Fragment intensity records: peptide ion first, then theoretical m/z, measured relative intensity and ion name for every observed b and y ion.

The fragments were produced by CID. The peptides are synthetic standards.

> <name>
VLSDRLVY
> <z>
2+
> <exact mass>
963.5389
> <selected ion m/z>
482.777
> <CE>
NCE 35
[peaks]
182.081;40(y1) 213.160;29(b2) 281.150;7(y2) 300.192;2(b3) 342.706;3(b6++)
376.701;2(y6++) 392.240;30(b7++) 394.234;2(y3) 433.243;3(y7++) 550.335;1(y4)
571.320;5(b5) 665.362;4(y5) 684.404;15(b6) 752.394;100(y6) 783.472;98(b7)
865.478;3(y7)
END

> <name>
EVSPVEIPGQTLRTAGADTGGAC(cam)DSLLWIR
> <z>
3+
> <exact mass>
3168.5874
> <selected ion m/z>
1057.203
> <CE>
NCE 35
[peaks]
413.203;1(b4) 474.282;5(y3) 587.366;3(y4) 624.314;2(y11++) 641.314;2(b6)
674.838;1(y12++) 700.450;1(y5) 754.398;7(b7) 767.870;1(y14++) 787.482;5(y6)
789.928;1(b15++) 796.380;2(y15++) 831.899;1(y16++) 851.451;1(b8) 853.957;2(b17++)
882.423;2(y17++) 902.509;3(y7) 908.472;2(b9) 911.471;3(b18++) 960.473;3(y18++)
961.995;3(b19++) 990.505;5(b20++) 1017.015;2(y19++) 1019.016;2(b21++) 1036.531;3(b10)
1062.540;1(y8) 1067.539;2(y20++) 1133.577;3(y9) 1134.550;3(b23++) 1160.079;2(y22++)
1190.599;5(y10) 1192.063;4(b24++) 1208.605;100(y23++) 1235.579;2(b25++) 1247.620;7(y11)
1250.663;1(b12) 1265.148;19(y24++) 1292.121;2(b26++) 1329.669;12(y25++) 1348.668;11(y12)
1379.203;3(y26++) 1427.729;13(y27++) 1441.703;4(b28++) 1463.695;3(y13) 1471.245;10(y28++)
1498.245;3(b29++) 1591.753;3(y15)
END

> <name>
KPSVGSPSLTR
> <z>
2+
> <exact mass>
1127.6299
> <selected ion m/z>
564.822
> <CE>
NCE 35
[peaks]
175.119;2(y1) 226.155;18(b2) 313.187;1(b3) 412.255;5(b4) 469.277;2(b5)
500.775;50(y10++) 556.309;100(b6) 573.336;16(y5) 660.367;9(y6) 717.389;45(y7)
816.457;23(y8) 853.478;2(b9) 903.489;41(y9) 954.525;3(b10) 1000.542;39(y10)
END

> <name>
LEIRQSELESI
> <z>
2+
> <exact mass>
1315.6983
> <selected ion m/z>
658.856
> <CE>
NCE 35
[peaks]
219.134;22(y2) 243.134;9(b2) 348.177;7(y3) 428.730;2(b7++) 461.261;8(y4)
485.272;8(b8++) 512.319;8(b4) 537.793;5(y9++) 549.793;52(b9++) 590.303;3(y5)
593.309;100(b10++) 602.314;13(y10++) 640.378;25(b5) 677.335;3(y6) 727.410;9(b6)
805.394;2(y7) 856.452;33(b7) 961.495;4(y8) 969.536;40(b8) 1074.579;6(y9)
1098.579;67(b9) 1185.611;4(b10)
END

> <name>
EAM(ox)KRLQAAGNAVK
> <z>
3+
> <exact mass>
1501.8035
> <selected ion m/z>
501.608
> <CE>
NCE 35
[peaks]
147.113;12(y1) 431.261;25(y4) 437.234;38(b7++) 472.753;25(b8++) 476.217;38(b4)
488.283;50(y5) 514.304;38(y10++) 559.320;38(y6) 578.352;62(y11++) 593.803;25(b11++)
629.322;100(b12++) 630.357;62(y7) 632.318;12(b5) 651.869;62(y12++) 678.856;75(b13++)
687.388;38(y13++)
END

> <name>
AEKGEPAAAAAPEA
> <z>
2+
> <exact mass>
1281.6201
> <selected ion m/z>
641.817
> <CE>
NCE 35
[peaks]
201.087;2(b2) 316.150;61(y3) 386.203;1(b4) 387.187;15(y4) 448.727;3(b10++)
458.225;4(y5) 484.246;5(b11++) 515.246;23(b5) 529.262;10(y6) 532.772;5(b12++)
541.777;4(y12++) 597.293;15(b13++) 600.299;4(y7) 606.299;2(y13++) 612.299;1(b6)
683.336;6(b7) 754.373;17(b8) 768.389;26(y9) 825.410;13(b9) 896.447;28(b10)
897.431;11(y10) 954.453;3(y11) 967.484;100(b11)
END

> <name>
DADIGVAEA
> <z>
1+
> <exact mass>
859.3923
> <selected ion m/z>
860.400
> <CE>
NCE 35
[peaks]
415.182;2(b4) 446.225;7(y5) 472.204;3(b5) 559.309;8(y6) 571.272;37(b6)
642.309;36(b7) 674.336;5(y7) 745.373;3(y8) 771.352;100(b8)
END

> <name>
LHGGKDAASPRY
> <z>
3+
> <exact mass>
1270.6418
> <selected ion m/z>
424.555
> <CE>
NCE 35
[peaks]
251.150;21(b2) 261.637;1(y4++) 304.661;3(b6++) 308.172;1(b3) 332.674;1(y6++)
340.180;5(b7++) 375.698;3(b8++) 390.188;2(y7++) 435.235;10(y3) 482.746;2(y9++)
493.288;3(b5) 511.257;100(y10++) 522.267;15(y4) 579.786;4(y11++) 593.304;9(y5)
664.341;4(y6) 779.368;3(y7)
END

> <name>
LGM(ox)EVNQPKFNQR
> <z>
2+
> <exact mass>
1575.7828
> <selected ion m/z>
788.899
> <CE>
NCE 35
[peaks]
417.220;25(y3) 447.191;12(b4) 546.259;25(b5) 564.289;75(y4) 565.807;25(y9++)
660.302;25(b6) 692.384;12(y5) 703.846;38(y11++) 732.357;25(y12++) 917.495;50(y7)
1031.538;100(y8) 1130.607;25(y9)
END

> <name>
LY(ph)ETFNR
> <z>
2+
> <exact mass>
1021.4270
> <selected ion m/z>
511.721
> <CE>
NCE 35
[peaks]
175.119;6(y1) 289.162;5(y2) 357.121;22(b2) 436.230;11(y3) 455.179;2(y6++)
486.164;100(b3) 537.278;14(y4) 587.211;4(b4) 666.321;38(y5) 734.280;3(b5)
848.323;3(b6) 909.350;8(y6)
END

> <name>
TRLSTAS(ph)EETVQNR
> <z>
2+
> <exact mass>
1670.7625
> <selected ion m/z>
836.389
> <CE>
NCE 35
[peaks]
258.156;13(b2) 289.162;8(y2) 371.240;21(b3) 399.181;8(b7++) 417.220;44(y3)
438.215;2(y7++) 458.272;22(b4) 463.703;3(b8++) 516.289;36(y4) 557.232;3(y9++)
559.320;19(b5) 578.748;3(b10++) 607.756;4(y10++) 617.337;100(y5) 628.282;4(b11++)
630.357;43(b6) 651.272;5(y11++) 692.311;3(b12++) 707.814;3(y12++) 746.379;54(y6)
749.333;8(b13++) 785.865;12(y13++) 797.355;8(b7) 875.422;98(y7) 926.398;14(b8)
1042.420;27(y8) 1055.441;34(b9) 1113.457;9(y9) 1156.488;5(b10) 1214.505;17(y10)
1255.557;17(b11) 1301.537;24(y11) 1383.615;15(b12) 1414.621;23(y12) 1497.658;6(b13)
END